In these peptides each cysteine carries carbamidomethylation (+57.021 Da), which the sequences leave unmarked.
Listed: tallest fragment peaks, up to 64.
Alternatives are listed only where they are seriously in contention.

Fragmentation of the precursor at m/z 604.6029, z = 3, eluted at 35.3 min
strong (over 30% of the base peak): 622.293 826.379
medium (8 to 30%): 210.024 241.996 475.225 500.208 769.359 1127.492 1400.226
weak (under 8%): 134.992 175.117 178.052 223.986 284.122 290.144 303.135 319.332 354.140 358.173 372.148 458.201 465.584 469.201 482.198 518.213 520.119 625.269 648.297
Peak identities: y1 = 175.12, PAD internal = 284.12, y2 = 290.14, y5-NH3++ = 303.14, b5-H2O = 372.15, y4-NH3 = 458.20, PADGQ internal = 469.20, y4 = 475.23, b6-H2O = 500.21, b6 = 518.21, y5 = 622.29, y6 = 769.36, y7 = 826.38
Peptide call: SGSGTQPADGQGFFNADR (90%)
Elemental formula: C75H110N24O29 | Intensity explained: 69% | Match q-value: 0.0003 | Measured neutral mass: 1810.787 Da | Residues the ladder does not order: S1-Q6, P7-Q11, N15-A16

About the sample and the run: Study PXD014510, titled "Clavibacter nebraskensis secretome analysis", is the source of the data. Sample: Clavibacter nebraskensis NCPPB 2581. Digestion protease: trypsin. Recorded on Q Exactive.